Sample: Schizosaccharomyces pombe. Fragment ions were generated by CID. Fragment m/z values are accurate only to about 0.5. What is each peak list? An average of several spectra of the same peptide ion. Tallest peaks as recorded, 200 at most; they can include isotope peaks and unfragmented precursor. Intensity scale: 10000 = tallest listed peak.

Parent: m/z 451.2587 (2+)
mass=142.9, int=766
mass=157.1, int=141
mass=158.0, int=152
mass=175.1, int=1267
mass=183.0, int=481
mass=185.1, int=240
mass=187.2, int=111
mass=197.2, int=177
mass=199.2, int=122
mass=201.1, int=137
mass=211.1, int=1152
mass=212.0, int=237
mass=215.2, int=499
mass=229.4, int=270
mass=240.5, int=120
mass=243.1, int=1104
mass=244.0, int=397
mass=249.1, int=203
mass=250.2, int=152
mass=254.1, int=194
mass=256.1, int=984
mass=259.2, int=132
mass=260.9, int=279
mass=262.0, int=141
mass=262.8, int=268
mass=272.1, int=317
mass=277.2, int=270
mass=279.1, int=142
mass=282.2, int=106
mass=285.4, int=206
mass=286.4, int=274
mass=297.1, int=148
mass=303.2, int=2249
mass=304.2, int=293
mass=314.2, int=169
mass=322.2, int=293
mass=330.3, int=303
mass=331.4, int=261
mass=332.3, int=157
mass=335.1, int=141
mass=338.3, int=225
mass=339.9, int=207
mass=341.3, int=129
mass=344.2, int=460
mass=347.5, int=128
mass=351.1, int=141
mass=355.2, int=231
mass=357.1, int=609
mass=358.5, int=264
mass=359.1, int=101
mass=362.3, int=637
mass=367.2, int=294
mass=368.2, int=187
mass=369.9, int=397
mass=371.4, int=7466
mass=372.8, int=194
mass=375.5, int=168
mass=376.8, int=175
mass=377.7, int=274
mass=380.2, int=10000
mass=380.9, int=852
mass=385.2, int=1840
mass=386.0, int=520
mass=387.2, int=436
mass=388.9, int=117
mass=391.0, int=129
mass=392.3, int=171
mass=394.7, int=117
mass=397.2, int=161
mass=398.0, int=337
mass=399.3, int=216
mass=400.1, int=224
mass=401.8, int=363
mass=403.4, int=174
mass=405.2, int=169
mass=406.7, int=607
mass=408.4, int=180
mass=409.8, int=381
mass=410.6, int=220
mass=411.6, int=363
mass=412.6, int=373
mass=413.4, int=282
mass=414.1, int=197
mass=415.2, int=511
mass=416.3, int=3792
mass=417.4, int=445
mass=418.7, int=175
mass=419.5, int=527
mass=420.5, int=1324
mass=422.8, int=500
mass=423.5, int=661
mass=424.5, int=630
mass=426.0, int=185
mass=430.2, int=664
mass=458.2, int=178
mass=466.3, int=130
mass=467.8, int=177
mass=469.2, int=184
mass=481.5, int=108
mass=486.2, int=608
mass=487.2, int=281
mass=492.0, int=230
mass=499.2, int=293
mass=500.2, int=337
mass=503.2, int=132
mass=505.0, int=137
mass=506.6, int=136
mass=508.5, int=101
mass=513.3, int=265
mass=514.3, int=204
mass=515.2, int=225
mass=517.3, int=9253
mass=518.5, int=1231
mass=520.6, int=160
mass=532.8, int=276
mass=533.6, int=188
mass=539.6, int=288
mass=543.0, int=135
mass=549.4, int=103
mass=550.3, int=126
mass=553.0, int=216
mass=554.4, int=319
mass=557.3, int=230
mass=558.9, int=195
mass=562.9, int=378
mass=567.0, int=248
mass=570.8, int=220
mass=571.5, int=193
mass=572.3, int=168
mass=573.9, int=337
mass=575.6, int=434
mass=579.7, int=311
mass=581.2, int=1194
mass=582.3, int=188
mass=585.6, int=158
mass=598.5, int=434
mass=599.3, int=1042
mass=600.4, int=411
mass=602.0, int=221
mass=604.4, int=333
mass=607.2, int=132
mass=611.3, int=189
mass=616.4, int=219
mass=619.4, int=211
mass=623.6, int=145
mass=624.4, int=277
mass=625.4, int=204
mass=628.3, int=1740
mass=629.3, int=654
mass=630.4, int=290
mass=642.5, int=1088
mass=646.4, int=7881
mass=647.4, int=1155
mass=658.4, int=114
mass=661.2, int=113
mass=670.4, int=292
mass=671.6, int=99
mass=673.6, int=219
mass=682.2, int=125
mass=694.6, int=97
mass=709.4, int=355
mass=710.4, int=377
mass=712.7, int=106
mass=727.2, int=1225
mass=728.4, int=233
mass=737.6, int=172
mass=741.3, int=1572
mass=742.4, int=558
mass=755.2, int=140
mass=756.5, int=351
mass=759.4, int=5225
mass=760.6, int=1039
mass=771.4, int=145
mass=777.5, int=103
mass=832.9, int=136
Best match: AALETIQR
Assignment confidence: confident
Molecular formula: C38H68N12O13
Calculated mass: 900.5029 Da
Intensity explained: 55%
Source protein: Nuclear import protein mog1 (mog1, O75002)
Residues: 169-176
Residues the ladder does not order: none
Assigned peaks: 380.2 = y6++, 517.3 = y4+, 646.4 = y5+, 371.4 = y6-H2O++, 759.4 = y6+, 416.3 = y3+, 303.2 = y2+, 385.2 = b4+, 628.3 = y5-H2O+, 175.1 = y1+, 647.4 = y5+ iso1, 599.3 = b6+, 760.6 = y6+ iso1, 256.1 = b3+, 486.2 = b5+, 417.4 = y3+ iso1, 600.4 = b6+ iso1, 710.4 = b7-NH3+, 709.4 = b7-H2O+, 367.2 = b4-H2O+